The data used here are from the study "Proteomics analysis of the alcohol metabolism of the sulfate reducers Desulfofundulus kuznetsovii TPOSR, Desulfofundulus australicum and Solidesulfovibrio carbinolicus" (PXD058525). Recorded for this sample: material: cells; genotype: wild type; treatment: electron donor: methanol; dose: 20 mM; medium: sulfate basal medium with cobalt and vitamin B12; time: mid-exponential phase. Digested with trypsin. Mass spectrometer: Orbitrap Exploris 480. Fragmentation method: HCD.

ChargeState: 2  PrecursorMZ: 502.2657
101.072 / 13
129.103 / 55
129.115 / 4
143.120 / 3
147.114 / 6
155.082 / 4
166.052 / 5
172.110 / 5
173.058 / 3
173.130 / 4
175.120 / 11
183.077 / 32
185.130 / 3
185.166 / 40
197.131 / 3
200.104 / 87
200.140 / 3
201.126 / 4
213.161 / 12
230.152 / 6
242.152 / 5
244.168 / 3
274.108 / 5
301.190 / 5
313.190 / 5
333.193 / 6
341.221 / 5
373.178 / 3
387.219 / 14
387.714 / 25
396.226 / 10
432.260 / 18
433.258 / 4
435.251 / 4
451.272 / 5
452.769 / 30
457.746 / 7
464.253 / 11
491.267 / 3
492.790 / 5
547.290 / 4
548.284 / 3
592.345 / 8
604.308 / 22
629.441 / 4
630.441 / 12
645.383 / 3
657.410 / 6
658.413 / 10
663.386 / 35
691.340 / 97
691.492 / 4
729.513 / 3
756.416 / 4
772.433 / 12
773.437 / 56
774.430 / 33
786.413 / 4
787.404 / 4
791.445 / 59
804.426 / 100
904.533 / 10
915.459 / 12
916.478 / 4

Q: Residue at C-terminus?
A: Arginine, symbol R.

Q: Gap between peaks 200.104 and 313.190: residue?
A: Peak-to-peak difference 113.086; matches leucine or isoleucine (L/I), residue mass 113.084.

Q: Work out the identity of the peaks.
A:
mz,ion
175.120,y1
333.193,y3
432.260,y4
547.290,y5
604.308,y6
691.340,y7
804.426,y8
200.104,b2
313.190,b3
786.413,y8-18
787.404,y8-17
915.459,y9-17
457.746,y9-18(2+)
183.077,b2-17
172.110,a2
173.058,int(GD)
173.130,int(IS-28)
201.126,int(IS)
242.152,int(QI)
101.072,imm(Q)
129.115,imm(R)

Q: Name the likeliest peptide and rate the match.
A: {"AQISGDVASR": "99%"}
Looks chimeric with: VLQAKYGPK/2 at m/z 502.30, with y1 147.114, b2 213.161, y2 244.168, y3 301.190, b3 341.221, y4 464.253, y5 592.345, y6 663.386, y7 791.445, y8 904.533